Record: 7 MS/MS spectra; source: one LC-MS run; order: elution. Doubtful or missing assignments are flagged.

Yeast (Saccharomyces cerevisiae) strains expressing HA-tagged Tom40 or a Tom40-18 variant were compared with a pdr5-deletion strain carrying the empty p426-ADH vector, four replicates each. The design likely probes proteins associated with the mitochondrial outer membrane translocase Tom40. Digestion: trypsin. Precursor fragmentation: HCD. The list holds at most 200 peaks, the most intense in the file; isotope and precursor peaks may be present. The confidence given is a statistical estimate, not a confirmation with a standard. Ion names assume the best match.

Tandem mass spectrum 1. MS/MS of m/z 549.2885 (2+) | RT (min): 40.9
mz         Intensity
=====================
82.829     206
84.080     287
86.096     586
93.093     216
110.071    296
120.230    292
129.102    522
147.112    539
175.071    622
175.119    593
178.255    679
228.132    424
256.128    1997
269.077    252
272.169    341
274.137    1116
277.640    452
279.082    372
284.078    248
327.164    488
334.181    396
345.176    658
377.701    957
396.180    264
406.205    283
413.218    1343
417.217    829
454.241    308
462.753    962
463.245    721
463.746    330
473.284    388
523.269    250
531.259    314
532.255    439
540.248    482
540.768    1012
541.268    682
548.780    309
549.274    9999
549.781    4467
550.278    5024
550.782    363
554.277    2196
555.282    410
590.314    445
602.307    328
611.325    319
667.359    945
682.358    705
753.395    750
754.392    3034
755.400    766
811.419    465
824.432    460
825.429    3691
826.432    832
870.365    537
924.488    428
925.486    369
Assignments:
175.12	y1 +R
272.17	y2 +P
611.33	y5 +THT
682.36	y6 +A
753.40	y7 +A
824.43	y8 +A
463.25	y9^2 +T
274.14	b3 +ATT
345.18	b4 +A
454.24	y9-H2O^2
256.13	b3-H2O
327.16	b4-H2O
540.77	prec-NH3^2
110.07	imm. H
463.75	y9^2+i
541.27	prec-NH3^2+i
Matches:
- ATTAAATHTPR	99%

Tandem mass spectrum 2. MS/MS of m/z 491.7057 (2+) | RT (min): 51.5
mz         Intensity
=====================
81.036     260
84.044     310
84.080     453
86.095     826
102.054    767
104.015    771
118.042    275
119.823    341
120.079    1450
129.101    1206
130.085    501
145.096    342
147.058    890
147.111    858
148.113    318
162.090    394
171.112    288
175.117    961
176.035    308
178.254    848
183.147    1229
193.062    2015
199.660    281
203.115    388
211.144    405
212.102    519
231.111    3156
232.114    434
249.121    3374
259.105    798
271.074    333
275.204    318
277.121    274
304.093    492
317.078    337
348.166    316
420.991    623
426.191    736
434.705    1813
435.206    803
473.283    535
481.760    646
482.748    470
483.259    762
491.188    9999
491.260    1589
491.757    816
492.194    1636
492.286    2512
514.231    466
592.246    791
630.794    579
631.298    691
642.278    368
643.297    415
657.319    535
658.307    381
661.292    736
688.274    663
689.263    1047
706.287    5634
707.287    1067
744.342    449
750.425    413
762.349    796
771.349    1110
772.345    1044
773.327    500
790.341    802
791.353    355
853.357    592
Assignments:
193.06	y1 +C[+71.0371]
592.25	y4 +RNE
706.29	y5 +N
853.36	y6 +F
790.34	b6
304.09	y2-H2O
688.27	y5-H2O
689.26	y5-NH3
259.11	b2-H2O
102.05	a1
249.12	a2
762.35	a6
514.23	int. NRNE
84.04	imm. E-H2O
120.08	imm. F
707.29	y5+i
Matches:
- [+42.0106]-SFNRNEC[+71.0371]	40%
- something unlisted	60%

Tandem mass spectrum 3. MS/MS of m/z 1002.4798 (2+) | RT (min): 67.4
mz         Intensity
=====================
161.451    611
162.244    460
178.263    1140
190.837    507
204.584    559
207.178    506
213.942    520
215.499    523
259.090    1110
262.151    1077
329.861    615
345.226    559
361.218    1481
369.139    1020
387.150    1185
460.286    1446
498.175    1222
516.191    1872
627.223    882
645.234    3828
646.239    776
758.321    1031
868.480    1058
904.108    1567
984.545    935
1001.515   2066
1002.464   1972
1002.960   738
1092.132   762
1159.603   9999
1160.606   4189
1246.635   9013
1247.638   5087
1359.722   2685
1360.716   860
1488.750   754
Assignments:
262.15	y2 +SR
361.22	y3 +V
460.29	y4 +V
1159.60	y11
1246.64	y12 +S
1359.72	y13 +I
1488.75	y14 +E
387.15	b4
516.19	b5 +E
645.23	b6 +E
758.32	b7 +I
369.14	b4-H2O
627.22	b6-H2O
259.09	int. EE
646.24	b6+i
1160.61	y11+i
1247.64	y12+i
1360.72	y13+i
Matches:
- [Acetyl]-AGSEEEISPNSTSNVVVSR	35%
- something unlisted	65%

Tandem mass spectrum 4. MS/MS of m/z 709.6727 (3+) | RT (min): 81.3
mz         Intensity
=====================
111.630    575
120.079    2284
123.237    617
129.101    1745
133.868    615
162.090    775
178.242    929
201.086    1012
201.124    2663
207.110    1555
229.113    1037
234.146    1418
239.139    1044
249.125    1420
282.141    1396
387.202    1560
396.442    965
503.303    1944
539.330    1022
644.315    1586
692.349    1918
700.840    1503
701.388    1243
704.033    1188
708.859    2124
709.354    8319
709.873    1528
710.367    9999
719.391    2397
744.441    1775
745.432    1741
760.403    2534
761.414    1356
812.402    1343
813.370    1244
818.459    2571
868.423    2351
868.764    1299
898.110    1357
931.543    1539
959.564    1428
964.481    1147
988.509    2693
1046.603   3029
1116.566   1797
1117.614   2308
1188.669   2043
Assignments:
719.39	y6
818.46	y7 +V
931.54	y8 +L
812.40	y14^2
201.09	b2 +EA
129.10	y1-H2O
Matches:
- EASSQGM[Oxidation]EDLMLVSEDKLK isolated at M+1	45%
- EASSQGMEDLM[Oxidation]LVSEDKLK isolated at M+1	40%

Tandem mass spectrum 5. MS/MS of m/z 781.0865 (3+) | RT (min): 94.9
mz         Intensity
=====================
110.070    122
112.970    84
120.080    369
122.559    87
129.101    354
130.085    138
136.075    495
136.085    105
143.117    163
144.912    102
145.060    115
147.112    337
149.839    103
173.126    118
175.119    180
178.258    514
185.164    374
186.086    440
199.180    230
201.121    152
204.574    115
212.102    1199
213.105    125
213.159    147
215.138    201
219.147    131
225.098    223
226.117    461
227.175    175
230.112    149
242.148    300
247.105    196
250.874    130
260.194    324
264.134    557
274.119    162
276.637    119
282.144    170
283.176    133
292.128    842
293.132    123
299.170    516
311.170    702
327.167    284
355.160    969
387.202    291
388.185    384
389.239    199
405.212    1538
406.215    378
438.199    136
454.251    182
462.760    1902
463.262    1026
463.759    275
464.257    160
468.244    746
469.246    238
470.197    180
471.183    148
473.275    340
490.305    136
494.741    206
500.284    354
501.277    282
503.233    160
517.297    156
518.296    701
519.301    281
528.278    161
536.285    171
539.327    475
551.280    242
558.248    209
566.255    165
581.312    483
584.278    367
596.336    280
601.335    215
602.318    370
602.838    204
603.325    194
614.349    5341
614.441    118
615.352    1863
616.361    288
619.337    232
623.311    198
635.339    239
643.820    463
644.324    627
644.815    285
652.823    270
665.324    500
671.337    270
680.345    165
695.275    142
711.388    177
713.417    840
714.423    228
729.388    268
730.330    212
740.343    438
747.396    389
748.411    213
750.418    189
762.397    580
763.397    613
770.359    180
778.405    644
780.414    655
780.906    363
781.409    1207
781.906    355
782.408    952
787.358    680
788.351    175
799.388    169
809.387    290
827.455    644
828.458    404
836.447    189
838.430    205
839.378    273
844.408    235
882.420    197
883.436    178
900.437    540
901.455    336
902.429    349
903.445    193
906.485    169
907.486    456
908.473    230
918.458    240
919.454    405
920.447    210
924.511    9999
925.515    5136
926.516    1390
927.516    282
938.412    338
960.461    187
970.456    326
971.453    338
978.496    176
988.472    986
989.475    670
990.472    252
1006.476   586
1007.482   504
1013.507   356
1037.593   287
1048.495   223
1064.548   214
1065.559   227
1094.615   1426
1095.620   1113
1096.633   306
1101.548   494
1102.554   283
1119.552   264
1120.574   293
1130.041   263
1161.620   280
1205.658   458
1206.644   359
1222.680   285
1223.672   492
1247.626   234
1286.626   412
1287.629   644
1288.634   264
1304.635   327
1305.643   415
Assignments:
147.11	y1 +K
260.19	y2 +L
389.24	y3 +E
517.30	y4 +Q
614.35	y5 +P
713.42	y6 +V
827.46	y7 +N
924.51	y8 +P
462.76	y8^2
1037.59	y9 +L
1094.62	y10 +G
1222.68	y11 +Q
292.13	b2 +QY
405.21	b3 +L
518.30	b4 +I
619.34	b5 +T
747.40	b6 +Q
919.45	b8 +N[Deamidated]G
1006.48	b9 +S
1119.55	b10 +I
1247.63	b11 +Q
1304.64	b12 +G
129.10	y1-H2O
130.09	y1-NH3
596.34	y5-H2O
299.17	y5-NH3^2
906.49	y8-H2O
907.49	y8-NH3
454.25	y8-NH3^2
1205.66	y11-NH3
602.84	y11-H2O^2
274.12	b2-H2O
387.20	b3-H2O
388.19	b3-NH3
500.28	b4-H2O
501.28	b4-NH3
601.34	b5-H2O
602.32	b5-NH3
729.39	b6-H2O
844.41	b7-H2O
901.46	b8-H2O
902.43	b8-NH3
988.47	b9-H2O
1101.55	b10-H2O
1286.63	b12-H2O
1287.63	b12-NH3
264.13	a2
145.06	int. GS
173.13	int. SI-CO
186.09	int. QG
199.18	int. LI-CO
201.12	int. SI
212.10	int. PN
215.14	int. IT
226.12	int. PQ
227.18	int. LI
230.11	int. TQ
242.15	int. IQ
311.17	int. PNV
355.16	int. PQE
468.24	int. PQEL
665.32	int. PNVPQE
136.08	imm. Y
213.11	int. PN+i
293.13	b2+i
406.22	b3+i
463.26	y8^2+i
463.76	y8^2+2i
464.26	y8^2+3i
469.25	int. PQEL+i
519.30	b4+i
603.33	b5-NH3+i
615.35	y5+i
616.36	y5+2i
714.42	y6+i
828.46	y7+i
925.52	y8+i
926.52	y8+2i
927.52	y8+3i
989.48	b9-H2O+i
990.47	b9-H2O+2i
1007.48	b9+i
1095.62	y10+i
1096.63	y10+2i
1102.55	b10-H2O+i
1288.63	b12-NH3+i
1305.64	b12+i
Matches:
- QYLITQN[Deamidated]GSIQGLPNVPQELK	95%

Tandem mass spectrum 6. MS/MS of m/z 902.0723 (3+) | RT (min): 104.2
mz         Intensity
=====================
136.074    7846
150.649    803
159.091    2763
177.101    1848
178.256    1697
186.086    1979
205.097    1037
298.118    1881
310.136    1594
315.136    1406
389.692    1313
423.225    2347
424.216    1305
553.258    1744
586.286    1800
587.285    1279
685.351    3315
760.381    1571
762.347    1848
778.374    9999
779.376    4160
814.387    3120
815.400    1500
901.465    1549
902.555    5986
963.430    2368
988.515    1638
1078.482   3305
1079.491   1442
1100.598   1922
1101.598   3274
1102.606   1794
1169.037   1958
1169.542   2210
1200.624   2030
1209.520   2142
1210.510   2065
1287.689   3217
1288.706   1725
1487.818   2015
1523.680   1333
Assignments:
424.22	y3 +NYK
553.26	y4 +E
778.37	y6 +PQ
389.69	y6^2
1078.48	y9 +N[Deamidated]GQ
1209.52	y10 +M
1523.68	y12 +WQ
762.35	y12^2
1169.04	y19^2
205.10	b2 +GF
177.10	a2
186.09	int. GQ
423.23	int. PPDI
586.29	int. PPDIY
136.07	imm. Y
159.09	imm. W
587.29	int. PPDIY+i
779.38	y6+i
1079.49	y9+i
1169.54	y19^2+i
Matches:
- GFYPPDIYVEWQMN[Deamidated]GQPQENYK	85%
- something unlisted	15%

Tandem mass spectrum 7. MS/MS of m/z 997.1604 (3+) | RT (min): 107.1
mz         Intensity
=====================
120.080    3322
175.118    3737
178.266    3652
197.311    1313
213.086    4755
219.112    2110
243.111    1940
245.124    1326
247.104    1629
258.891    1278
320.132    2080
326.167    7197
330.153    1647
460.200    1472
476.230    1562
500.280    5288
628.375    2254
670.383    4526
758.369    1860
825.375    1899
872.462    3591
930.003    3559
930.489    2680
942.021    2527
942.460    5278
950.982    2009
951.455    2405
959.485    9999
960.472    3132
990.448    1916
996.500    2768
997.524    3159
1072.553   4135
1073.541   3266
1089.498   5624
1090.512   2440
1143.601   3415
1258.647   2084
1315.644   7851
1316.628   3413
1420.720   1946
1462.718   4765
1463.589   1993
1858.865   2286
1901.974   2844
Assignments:
175.12	y1 +R
500.28	y4 +PID
670.38	y5 +K[Acetyl]
872.46	y7 +SD
959.49	y8 +S
1072.55	y9 +I
1143.60	y10 +A
1258.65	y11 +D
1315.64	y12 +G
1462.72	y13 +F
950.98	y17^2
219.11	b2 +FA
990.45	b9
1089.50	b10 +V
942.46	y8-NH3
825.38	b8-H2O
213.09	int. PD
326.17	int. PDI
460.20	int. SSDK[Acetyl]
120.08	imm. F
Matches:
- FASAGYM[Oxidation]VFVPDILFGDAISSDK[Acetyl]PIDR	90%